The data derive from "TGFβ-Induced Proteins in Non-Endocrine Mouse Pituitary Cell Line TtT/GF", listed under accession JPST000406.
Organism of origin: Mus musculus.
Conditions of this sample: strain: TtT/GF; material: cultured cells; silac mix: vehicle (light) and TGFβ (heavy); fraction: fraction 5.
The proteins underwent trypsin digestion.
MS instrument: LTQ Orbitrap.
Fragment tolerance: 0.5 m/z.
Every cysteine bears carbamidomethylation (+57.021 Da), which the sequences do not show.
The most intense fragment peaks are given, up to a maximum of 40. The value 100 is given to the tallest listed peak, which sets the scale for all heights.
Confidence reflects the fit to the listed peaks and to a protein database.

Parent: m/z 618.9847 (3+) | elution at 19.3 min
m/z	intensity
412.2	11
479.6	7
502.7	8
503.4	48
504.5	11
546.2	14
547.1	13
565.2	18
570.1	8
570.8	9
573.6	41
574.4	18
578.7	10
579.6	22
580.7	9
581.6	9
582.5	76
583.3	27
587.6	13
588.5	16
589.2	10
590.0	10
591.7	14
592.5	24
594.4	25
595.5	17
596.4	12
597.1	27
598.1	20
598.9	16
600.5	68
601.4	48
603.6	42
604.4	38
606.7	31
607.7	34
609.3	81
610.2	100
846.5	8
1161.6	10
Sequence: not identified
Precursor neutral mass: 1853.932 Da